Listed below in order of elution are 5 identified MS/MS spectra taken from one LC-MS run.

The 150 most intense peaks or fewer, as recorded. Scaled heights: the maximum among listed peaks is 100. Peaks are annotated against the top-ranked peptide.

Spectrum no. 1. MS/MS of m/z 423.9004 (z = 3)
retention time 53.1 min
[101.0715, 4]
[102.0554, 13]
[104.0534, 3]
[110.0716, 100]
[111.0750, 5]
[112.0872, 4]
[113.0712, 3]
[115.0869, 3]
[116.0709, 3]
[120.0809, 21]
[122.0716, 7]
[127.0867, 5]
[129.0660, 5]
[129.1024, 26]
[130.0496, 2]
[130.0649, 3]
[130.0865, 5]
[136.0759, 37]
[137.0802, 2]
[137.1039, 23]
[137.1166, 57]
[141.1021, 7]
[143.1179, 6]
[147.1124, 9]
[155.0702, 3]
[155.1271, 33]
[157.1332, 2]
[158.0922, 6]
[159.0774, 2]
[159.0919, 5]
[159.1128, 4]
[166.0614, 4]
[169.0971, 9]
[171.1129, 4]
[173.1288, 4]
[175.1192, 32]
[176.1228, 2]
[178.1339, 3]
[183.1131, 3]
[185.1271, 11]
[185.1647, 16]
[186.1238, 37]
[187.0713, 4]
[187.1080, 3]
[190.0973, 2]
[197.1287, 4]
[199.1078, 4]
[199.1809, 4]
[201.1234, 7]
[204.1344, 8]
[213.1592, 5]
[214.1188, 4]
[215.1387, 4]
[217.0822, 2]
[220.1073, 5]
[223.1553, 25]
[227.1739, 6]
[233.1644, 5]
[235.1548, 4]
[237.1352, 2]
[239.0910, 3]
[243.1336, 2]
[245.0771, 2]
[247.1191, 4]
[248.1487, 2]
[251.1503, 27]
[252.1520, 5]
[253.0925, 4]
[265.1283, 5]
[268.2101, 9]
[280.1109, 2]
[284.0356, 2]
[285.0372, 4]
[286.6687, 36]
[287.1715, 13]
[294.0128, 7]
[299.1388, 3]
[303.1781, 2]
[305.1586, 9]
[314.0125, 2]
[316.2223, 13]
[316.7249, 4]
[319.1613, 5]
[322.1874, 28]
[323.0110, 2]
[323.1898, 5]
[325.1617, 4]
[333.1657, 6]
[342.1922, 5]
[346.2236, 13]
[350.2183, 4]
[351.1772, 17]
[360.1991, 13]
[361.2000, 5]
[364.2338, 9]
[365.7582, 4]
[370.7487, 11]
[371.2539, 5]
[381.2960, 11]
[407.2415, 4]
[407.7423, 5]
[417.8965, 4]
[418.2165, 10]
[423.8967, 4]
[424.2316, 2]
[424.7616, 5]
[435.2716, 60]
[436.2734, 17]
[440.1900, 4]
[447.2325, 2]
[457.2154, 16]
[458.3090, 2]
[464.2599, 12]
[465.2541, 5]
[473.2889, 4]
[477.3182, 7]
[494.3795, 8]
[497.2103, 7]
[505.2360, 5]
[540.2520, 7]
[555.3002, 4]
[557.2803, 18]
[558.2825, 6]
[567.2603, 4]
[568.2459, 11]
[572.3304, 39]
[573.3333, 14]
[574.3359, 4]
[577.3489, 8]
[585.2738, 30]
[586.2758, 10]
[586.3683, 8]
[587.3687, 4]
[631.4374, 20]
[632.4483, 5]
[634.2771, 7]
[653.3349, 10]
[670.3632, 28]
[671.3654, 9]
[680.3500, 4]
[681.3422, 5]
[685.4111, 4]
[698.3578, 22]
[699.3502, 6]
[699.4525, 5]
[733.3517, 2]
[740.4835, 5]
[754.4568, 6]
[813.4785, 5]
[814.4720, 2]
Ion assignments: 175.1192 is y1, 322.1874 is y2, 435.2716 is y3, 572.3304 is y4, 286.6687 is y4++, 685.4111 is y5, 813.4785 is y7, 407.2415 is y7++, 342.1922 is b3, 457.2154 is b4, 585.2738 is b6, 698.3578 is b7, 418.2165 is b8++, 305.1586 is y2-NH3, 555.3002 is y4-NH3, 325.1617 is b3-NH3, 440.1900 is b4-NH3, 220.1073 is b4-H2O++, 497.2103 is b5-NH3, 567.2603 is b6-H2O, 568.2459 is b6-NH3, 680.3500 is b7-H2O, 101.0715 is a1, 158.0922 is a2, 557.2803 is a6, 670.3632 is a7, 417.8965 is parent-H2O+++, 423.8967 is parent+++, 364.2338 is int IHI, 110.0716 is imm H, 112.0872 is imm R-NH3, 120.0809 is imm F, 111.0750 is imm H iso1, 176.1228 is y1 iso1, 287.1715 is y4++ iso1, 323.1898 is y2 iso1, 424.2316 is parent+++ iso1, 436.2734 is y3 iso1, 558.2825 is a6 iso1, 573.3333 is y4 iso1, 574.3359 is y4 iso2, 586.2758 is b6 iso1, 671.3654 is a7 iso1
What it could be:
- QGRN(deam)GAIHIFR - near certain
Modified residues: deamidation on N4 | Matched intensity: 44% | Order not fixed by the main ion series: Q1-R3, G5-A6

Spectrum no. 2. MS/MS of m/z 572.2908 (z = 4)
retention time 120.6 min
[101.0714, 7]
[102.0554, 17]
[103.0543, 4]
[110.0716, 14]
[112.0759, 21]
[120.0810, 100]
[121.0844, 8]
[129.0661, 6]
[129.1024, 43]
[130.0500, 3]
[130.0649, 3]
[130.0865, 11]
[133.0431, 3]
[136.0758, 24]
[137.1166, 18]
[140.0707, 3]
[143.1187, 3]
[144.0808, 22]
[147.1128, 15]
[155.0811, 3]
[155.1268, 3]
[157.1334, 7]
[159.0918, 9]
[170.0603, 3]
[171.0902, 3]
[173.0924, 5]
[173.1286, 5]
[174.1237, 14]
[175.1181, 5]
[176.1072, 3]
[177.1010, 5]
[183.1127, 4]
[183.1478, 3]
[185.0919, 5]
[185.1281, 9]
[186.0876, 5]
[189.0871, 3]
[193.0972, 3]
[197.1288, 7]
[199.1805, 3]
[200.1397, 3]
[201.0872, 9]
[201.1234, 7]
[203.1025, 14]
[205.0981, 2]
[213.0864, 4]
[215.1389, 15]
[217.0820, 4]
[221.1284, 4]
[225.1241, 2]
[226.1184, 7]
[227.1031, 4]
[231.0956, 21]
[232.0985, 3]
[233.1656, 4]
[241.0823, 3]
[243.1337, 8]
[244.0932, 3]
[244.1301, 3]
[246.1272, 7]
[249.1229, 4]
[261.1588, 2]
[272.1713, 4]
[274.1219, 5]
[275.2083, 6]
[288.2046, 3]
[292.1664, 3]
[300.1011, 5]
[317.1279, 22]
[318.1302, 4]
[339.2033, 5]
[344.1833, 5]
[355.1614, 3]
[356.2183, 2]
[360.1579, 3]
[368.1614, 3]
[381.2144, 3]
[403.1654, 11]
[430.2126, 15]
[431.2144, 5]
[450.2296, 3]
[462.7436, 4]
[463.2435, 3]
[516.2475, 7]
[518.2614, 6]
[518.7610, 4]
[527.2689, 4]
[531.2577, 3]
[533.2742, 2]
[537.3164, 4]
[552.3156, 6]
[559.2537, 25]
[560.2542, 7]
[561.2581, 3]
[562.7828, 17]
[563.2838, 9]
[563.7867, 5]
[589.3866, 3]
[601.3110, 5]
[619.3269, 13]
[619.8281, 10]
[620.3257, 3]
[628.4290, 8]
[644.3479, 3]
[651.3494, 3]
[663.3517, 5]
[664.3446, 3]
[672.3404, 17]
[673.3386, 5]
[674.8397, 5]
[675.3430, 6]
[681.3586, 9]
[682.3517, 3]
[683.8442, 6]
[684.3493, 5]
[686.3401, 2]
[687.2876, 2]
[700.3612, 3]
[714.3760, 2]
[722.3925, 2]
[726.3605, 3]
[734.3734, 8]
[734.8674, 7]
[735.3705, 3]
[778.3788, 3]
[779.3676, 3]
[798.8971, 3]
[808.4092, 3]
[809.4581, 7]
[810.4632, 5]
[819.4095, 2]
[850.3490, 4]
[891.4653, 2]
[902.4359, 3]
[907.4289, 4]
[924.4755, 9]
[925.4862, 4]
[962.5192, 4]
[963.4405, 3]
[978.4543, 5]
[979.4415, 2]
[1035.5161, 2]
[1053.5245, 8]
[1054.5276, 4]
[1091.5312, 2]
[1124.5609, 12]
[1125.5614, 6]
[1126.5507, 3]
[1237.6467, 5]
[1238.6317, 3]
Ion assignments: 147.1128 is y1, 275.2083 is y2, 552.3156 is y4, 681.3586 is y5, 809.4581 is y6, 924.4755 is y7, 462.7436 is y7++, 1053.5245 is y8, 527.2689 is y8++, 1124.5609 is y9, 562.7828 is y9++, 1237.6467 is y10, 619.3269 is y10++, 683.8442 is y11++, 129.1024 is y1-H2O, 130.0865 is y1-NH3, 663.3517 is y5-H2O, 1035.5161 is y8-H2O, 518.2614 is y8-H2O++, 674.8397 is y11-H2O++, 516.2475 is b8-H2O++, 143.1187 is a1, 356.2183 is int LEL, 403.1654 is int C(cam)LE, 102.0554 is imm E, 120.0810 is imm F, 133.0431 is imm C(cam), 136.0758 is imm Y, 121.0844 is imm F iso1, 463.2435 is y7++ iso1, 518.7610 is y8-H2O++ iso1, 563.2838 is y9++ iso1, 563.7867 is y9++ iso2, 619.8281 is y10++ iso1, 620.3257 is y10++ iso2, 675.3430 is y11-H2O++ iso1, 684.3493 is y11++ iso1, 810.4632 is y6 iso1, 925.4862 is y7 iso1, 1054.5276 is y8 iso1, 1125.5614 is y9 iso1
What it could be:
- (ac)-KC(cam)LELFSELAEDKENYKK - near certain
Modified residues: acetylation on the N-terminus and carbamidomethylation on C2 | Matched intensity: 42% | Order not fixed by the main ion series: K1-S7, N15-Y16

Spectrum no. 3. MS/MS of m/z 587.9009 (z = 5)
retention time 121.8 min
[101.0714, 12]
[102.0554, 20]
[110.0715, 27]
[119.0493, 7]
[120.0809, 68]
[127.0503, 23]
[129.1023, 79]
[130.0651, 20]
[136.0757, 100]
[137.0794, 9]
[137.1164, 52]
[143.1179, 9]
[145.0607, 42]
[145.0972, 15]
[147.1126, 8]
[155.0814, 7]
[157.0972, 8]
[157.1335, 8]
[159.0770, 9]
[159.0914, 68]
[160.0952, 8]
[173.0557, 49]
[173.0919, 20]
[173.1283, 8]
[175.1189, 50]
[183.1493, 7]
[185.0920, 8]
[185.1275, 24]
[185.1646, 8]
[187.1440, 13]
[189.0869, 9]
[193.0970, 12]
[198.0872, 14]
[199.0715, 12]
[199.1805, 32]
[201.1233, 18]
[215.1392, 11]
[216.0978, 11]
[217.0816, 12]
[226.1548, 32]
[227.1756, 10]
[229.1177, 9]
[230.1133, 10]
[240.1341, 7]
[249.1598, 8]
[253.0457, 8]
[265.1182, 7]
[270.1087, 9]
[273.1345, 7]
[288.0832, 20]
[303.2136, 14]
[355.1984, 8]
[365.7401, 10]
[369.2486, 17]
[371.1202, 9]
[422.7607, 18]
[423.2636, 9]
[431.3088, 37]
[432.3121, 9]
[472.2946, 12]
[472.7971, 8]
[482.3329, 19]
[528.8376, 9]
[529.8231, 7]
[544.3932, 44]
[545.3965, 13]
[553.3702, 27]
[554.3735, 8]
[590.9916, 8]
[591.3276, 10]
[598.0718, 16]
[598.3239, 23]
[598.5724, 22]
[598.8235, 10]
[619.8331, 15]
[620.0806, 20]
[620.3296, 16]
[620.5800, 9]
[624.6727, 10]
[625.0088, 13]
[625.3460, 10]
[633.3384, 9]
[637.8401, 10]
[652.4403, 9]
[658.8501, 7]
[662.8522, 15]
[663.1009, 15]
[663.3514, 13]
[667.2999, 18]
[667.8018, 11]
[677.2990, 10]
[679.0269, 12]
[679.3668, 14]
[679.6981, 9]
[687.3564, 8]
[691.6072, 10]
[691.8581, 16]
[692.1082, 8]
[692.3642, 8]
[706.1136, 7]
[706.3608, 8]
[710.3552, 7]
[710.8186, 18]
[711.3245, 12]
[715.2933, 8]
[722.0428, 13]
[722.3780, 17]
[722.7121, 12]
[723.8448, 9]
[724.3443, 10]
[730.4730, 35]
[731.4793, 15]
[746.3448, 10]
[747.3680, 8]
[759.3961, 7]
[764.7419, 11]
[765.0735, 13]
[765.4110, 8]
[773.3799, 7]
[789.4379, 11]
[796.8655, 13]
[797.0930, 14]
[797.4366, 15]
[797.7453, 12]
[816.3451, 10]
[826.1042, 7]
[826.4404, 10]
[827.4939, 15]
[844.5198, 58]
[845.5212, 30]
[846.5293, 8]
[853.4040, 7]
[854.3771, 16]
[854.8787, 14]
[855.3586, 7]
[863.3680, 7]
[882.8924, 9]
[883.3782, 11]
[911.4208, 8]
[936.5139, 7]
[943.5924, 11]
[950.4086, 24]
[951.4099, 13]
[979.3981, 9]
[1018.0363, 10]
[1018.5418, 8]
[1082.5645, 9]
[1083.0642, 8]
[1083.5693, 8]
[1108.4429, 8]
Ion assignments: 175.1189 is y1, 303.2136 is y2, 431.3088 is y3, 544.3932 is y4, 730.4730 is y5, 365.7401 is y5++, 844.5198 is y6, 422.7607 is y6++, 943.5924 is y7, 472.2946 is y7++, 528.8376 is y8++, 590.9916 is y15+++, 936.5139 is y16++, 624.6727 is y16+++, 1018.0363 is y17++, 679.0269 is y17+++, 1082.5645 is y18++, 722.0428 is y18+++, 764.7419 is y19+++, 797.0930 is y20+++, 826.1042 is y21+++, 173.0557 is b2, 288.0832 is b3, 882.8924 is b17++, 827.4939 is y6-NH3, 371.1202 is b4-H2O, 883.3782 is b9-H2O, 145.0607 is a2, 230.1133 is int TAG, 355.1984 is int PKE, 102.0554 is imm E, 136.0757 is imm Y, 159.0914 is imm W, 137.0794 is imm Y iso1, 160.0952 is imm W iso1, 423.2636 is y6++ iso1, 432.3121 is y3 iso1, 472.7971 is y7++ iso1, 545.3965 is y4 iso1, 591.3276 is y15+++ iso1, 625.0088 is y16+++ iso1, 625.3460 is y16+++ iso2, 679.3668 is y17+++ iso1, 679.6981 is y17+++ iso2, 722.3780 is y18+++ iso1, 722.7121 is y18+++ iso2, 731.4793 is y5 iso1, 765.0735 is y19+++ iso1, 765.4110 is y19+++ iso2, 826.4404 is y21+++ iso1, 845.5212 is y6 iso1, 846.5293 is y6 iso2, 1018.5418 is y17++ iso1, 1083.0642 is y18++ iso1, 1083.5693 is y18++ iso2
What it could be:
- N(deam)GDTASPKEYTAGREADDIVNWLKKR - near certain
Modified residues: deamidation on N1 | Matched intensity: 43% | Order not fixed by the main ion series: N1-G2, T4-A5, A12-D17

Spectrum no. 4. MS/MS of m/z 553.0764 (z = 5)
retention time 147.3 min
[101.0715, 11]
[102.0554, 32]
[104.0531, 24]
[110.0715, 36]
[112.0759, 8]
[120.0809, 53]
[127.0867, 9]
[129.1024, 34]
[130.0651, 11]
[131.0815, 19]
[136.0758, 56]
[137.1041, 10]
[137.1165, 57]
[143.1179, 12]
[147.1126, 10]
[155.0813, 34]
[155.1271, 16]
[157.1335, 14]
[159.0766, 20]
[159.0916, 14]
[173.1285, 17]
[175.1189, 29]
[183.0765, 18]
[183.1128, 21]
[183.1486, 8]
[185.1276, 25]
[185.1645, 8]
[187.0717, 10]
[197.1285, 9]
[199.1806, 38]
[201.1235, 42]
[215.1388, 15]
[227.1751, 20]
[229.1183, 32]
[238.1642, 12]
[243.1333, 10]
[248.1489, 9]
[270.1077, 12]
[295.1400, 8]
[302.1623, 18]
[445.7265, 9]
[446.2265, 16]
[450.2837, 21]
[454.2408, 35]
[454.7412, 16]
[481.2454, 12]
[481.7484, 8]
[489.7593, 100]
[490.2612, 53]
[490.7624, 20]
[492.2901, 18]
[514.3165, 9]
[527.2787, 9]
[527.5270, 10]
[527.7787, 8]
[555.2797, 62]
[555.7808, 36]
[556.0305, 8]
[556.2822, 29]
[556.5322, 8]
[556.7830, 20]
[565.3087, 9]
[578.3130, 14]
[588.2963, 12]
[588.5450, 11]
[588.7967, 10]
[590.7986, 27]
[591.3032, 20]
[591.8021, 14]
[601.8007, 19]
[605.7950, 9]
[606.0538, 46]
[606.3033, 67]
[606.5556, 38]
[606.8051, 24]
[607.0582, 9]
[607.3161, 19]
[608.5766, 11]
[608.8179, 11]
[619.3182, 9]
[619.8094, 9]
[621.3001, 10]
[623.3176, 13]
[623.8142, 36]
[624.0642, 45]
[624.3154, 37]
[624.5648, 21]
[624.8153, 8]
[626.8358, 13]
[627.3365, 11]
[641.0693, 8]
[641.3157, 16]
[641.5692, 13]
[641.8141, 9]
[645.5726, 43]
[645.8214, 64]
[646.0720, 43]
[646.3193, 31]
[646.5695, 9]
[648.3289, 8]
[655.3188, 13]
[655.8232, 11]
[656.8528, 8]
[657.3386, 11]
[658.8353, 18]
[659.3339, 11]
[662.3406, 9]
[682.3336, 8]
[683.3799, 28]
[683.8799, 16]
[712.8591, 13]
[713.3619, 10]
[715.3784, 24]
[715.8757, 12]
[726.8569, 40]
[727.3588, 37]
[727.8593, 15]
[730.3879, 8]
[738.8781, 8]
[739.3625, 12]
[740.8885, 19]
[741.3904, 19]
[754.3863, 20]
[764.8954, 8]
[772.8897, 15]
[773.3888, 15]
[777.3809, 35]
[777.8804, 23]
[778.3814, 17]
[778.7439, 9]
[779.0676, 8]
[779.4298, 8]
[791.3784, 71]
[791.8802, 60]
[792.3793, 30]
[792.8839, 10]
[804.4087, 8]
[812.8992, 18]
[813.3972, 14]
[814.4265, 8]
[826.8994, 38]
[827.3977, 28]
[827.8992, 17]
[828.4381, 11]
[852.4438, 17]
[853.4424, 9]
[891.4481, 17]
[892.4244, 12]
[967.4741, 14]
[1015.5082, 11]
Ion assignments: 175.1189 is y1, 450.2837 is y3, 565.3087 is y4, 454.2408 is y7++, 489.7593 is y8++, 555.2797 is y9++, 590.7986 is y10++, 655.3188 is y11++, 183.0765 is b2, 270.1077 is b3, 605.7950 is b11++, 662.3406 is b12++, 726.8569 is b13++, 791.3784 is b14++, 826.8994 is b15++, 892.4244 is b16++, 445.7265 is y7-NH3++, 481.2454 is y8-NH3++, 155.0813 is a2, 101.0715 is imm Q, 102.0554 is imm E, 104.0531 is imm M, 120.0809 is imm F, 454.7412 is y7++ iso1, 481.7484 is y8-NH3++ iso1, 490.2612 is y8++ iso1, 490.7624 is y8++ iso2, 555.7808 is y9++ iso1, 556.2822 is y9++ iso2, 556.7830 is y9++ iso3, 591.3032 is y10++ iso1, 591.8021 is y10++ iso2, 655.8232 is y11++ iso1, 727.3588 is b13++ iso1, 727.8593 is b13++ iso2, 791.8802 is b14++ iso1, 792.3793 is b14++ iso2, 792.8839 is b14++ iso3, 827.3977 is b15++ iso1, 827.8992 is b15++ iso2
What it could be:
- (pyro)-QASAAEDRIRELEEAMAGERDKFR - near certain
Modified residues: cyclisation to pyroglutamate on the N-terminus | Matched intensity: 36% | Order not fixed by the main ion series: Q1-A2, A4-E11, G18-R20, K22-F23

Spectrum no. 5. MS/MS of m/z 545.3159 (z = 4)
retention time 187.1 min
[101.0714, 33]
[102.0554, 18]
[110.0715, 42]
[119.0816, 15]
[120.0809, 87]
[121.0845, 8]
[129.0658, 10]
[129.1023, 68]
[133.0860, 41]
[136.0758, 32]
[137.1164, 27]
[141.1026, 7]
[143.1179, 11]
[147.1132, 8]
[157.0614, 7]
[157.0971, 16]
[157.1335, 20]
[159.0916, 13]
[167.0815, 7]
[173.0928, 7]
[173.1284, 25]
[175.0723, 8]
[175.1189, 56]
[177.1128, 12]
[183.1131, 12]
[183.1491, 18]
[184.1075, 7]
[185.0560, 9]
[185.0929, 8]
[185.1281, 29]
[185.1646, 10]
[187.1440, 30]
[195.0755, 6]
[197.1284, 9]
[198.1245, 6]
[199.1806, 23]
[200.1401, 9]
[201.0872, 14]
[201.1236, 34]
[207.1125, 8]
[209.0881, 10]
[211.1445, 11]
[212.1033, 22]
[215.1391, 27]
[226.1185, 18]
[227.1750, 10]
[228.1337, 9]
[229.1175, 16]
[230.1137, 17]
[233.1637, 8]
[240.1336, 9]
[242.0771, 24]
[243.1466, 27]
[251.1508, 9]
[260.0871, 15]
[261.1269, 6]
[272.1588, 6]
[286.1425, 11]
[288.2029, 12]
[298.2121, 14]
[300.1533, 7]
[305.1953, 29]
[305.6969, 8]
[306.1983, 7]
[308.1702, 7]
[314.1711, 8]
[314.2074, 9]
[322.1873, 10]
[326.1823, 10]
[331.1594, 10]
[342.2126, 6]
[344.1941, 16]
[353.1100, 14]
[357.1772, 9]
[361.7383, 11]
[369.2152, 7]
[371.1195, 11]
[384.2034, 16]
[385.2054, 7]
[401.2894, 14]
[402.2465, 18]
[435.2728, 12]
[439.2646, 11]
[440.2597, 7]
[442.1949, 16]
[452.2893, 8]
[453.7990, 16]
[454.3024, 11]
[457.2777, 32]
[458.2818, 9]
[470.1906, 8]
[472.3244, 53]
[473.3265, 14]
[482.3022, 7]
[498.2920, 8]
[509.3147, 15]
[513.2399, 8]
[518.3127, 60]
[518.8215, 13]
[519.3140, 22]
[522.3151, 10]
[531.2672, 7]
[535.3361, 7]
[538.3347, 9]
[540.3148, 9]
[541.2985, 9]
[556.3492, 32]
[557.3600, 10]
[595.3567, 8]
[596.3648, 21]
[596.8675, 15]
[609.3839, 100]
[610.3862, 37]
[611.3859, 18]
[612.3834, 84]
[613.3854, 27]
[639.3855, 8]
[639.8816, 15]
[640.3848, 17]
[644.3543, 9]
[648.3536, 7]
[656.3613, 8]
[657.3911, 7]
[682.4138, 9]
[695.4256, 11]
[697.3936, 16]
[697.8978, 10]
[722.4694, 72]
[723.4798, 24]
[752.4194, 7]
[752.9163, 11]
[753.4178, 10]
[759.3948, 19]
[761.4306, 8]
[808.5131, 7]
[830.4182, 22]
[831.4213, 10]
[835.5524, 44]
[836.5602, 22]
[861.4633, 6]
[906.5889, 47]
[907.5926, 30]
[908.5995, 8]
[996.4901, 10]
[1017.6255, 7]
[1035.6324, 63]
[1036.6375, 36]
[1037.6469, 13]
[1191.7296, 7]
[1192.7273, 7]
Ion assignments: 175.1189 is y1, 288.2029 is y2, 401.2894 is y3, 472.3244 is y4, 609.3839 is y5, 305.1953 is y5++, 722.4694 is y6, 361.7383 is y6++, 835.5524 is y7, 906.5889 is y8, 453.7990 is y8++, 1035.6324 is y9, 1191.7296 is y11, 596.3648 is y11++, 639.8816 is y12++, 697.3936 is y13++, 761.4306 is y14++, 243.1466 is b2, 344.1941 is b3, 457.2777 is b4, 556.3492 is b5, 657.3911 is b6, 1017.6255 is y9-H2O, 509.3147 is y9-H2O++, 752.4194 is y14-H2O++, 752.9163 is y14-NH3++, 226.1185 is b2-NH3, 326.1823 is b3-H2O, 439.2646 is b4-H2O, 538.3347 is b5-H2O, 639.3855 is b6-H2O, 129.1023 is int GV-CO, 157.0971 is int GV, 157.1335 is int AL-CO, 173.0928 is int EA-CO, 173.1284 is int VT-CO, 183.1131 is int VT-H2O, 185.1281 is int AL, 187.1440 is int TL-CO, 197.1284 is int TL-H2O, 199.1806 is int LI-CO, 201.0872 is int EA, 201.1236 is int VT, 212.1033 is int TQ-H2O, 215.1391 is int TL, 227.1750 is int LI, 229.1175 is int VE, 230.1137 is int TQ, 242.0771 is int N(deam)SG-H2O, 251.1508 is int IH, 260.0871 is int N(deam)SG, 286.1425 is int GVE, 298.2121 is int ALI, 300.1533 is int VEA, 314.1711 is int EAL, 314.2074 is int TLV, 322.1873 is int IHA, 357.1772 is int GVEA, 435.2728 is int ALIH, 101.0714 is imm Q, 102.0554 is imm E, 110.0715 is imm H, 305.6969 is y5++ iso1, 454.3024 is y8++ iso1, 458.2818 is b4 iso1, 473.3265 is y4 iso1, 596.8675 is y11++ iso1, 610.3862 is y5 iso1, 611.3859 is y5 iso2, 640.3848 is y12++ iso1, 697.8978 is y13++ iso1, 753.4178 is y14-NH3++ iso1, 836.5602 is y7 iso1, 907.5926 is y8 iso1, 908.5995 is y8 iso2, 1036.6375 is y9 iso1, 1037.6469 is y9 iso2, 1192.7273 is y11 iso1
What it could be:
- NKTLVTQN(deam)SGVEALIHAILR - very likely
Modified residues: deamidation on N8 | Matched intensity: 62% | Order not fixed by the main ion series: N1-K2, G10-V11

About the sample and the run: Source organism: Homo sapiens. Enzyme used for proteolysis: trypsin. MS2 fragmentation method: HCD.